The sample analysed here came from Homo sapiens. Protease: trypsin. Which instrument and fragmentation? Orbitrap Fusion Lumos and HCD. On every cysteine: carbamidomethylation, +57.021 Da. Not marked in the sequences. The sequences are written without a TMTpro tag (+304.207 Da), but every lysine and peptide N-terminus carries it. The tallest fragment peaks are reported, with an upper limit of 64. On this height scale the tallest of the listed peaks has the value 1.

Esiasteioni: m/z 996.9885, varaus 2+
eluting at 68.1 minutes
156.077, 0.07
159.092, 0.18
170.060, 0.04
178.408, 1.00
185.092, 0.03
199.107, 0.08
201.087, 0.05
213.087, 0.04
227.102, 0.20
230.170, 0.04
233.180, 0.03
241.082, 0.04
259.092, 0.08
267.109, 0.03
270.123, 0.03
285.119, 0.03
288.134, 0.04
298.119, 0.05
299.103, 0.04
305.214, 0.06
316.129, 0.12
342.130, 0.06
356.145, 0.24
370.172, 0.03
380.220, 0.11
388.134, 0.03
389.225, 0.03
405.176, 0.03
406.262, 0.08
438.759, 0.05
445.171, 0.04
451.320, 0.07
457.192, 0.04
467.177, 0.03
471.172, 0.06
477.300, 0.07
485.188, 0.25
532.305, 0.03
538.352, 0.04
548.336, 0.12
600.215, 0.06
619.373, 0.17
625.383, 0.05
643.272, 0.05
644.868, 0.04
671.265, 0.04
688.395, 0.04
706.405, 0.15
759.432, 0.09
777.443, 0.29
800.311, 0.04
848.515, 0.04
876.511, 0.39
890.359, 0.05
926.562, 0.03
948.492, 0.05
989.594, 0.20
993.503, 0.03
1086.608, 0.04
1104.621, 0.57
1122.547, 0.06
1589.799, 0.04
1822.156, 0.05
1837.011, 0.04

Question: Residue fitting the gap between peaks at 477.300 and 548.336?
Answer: The observed gap, 71.036, agrees with the residue mass of alanine (A), 71.037.

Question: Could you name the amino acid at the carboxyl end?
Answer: A (alanine).

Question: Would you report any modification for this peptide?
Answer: No, there is none to report.

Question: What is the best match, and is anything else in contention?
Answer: TAAASAVLDPEEEWEA
Reliability: 0.99
Not ruled out: none close

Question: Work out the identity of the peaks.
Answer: 1104.621 b9, 876.511 b7, 777.443 b6, 485.188 int. PEEE, 356.145 int. PEE, 989.594 b8, 159.092 imm W, 619.373 b4, 706.405 b5, 548.336 b3, 759.432 b6-18, 406.262 b1, 477.300 b2, 471.172 int. DPEE, 342.130 int. DPE, 305.214 cleaved tag, 201.087 y2-18, 848.515 a7, 1086.608 b9-18, 688.395 b5-18, 800.311 int. PEEEWE, 671.265 int. PEEEW, 445.171 int. EEW, 405.176 y3, 388.134 int. EEE

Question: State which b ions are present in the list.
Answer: b1, b2, b3, b4, b5, b6, b7, b8 and b9.